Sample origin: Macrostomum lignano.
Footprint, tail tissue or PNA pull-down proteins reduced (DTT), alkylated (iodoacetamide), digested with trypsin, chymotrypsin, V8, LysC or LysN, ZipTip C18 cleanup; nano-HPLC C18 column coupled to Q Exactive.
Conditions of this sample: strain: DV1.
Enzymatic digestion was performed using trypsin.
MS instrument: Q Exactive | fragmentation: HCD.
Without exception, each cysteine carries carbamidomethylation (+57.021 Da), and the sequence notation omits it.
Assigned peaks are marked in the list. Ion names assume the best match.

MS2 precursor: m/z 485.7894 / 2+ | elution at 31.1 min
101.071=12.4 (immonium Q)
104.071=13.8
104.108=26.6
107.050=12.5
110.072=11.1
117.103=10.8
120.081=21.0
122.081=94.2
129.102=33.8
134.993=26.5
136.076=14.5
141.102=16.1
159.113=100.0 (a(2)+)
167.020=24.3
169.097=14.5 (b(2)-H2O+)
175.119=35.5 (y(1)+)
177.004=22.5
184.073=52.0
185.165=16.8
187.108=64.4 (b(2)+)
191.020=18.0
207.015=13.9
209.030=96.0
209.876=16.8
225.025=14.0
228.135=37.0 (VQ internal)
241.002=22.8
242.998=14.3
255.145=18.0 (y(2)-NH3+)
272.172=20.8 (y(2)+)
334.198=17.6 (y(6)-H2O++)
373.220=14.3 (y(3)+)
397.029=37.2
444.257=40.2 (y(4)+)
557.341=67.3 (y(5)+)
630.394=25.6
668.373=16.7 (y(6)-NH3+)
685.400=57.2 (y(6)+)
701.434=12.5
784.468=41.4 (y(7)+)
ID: SVVQLATPR
Posterior probability: 99%
Chemical formula: C42H75N13O13; Calculated mass: 969.5607 Da; Error: +3.6 ppm; Intensity explained: 45%; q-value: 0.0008